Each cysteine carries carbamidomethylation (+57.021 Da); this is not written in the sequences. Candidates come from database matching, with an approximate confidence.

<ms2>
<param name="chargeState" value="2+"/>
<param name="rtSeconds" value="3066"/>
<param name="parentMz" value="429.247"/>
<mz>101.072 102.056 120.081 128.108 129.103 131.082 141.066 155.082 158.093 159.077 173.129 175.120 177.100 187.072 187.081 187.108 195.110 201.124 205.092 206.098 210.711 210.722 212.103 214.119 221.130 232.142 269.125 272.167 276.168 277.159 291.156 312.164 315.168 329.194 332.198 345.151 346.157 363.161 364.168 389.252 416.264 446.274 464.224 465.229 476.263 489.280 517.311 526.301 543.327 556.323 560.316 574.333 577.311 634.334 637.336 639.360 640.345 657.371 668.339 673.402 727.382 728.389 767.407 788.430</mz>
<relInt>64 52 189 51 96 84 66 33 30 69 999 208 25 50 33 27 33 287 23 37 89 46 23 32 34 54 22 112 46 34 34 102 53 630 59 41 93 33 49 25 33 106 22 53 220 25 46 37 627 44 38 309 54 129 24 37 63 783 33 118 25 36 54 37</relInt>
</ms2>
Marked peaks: a2 (173.129) | y6 (657.371) | y5 (543.327) | b2 (201.124) | y1 (175.120) | y5^2 (272.167) | y4 (446.274) | y6-17 (640.345) | b3 (315.168) | y2 (276.168) | y6-18 (639.360) | y5-17 (526.301) | int(PG) (155.082) | int(VN) (214.119) | y1-17 (158.093) | y3 (389.252) | int(NP) (212.103) | int(NPG) (269.125)
Top hit: TVNPGITR [99%]
Mods: none; Monoisotopic mass: 856.4767 Da; Matched intensity: 50%; Measured neutral mass: 856.479 Da; Residues whose order the peaks leave open: T1-V2

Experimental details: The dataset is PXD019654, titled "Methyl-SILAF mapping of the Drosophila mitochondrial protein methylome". The analysed material came from Drosophila melanogaster. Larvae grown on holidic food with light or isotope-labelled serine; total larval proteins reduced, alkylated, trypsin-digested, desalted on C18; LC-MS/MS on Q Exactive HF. Proteins were subjected to digestion with trypsin. Fragmentation used: HCD.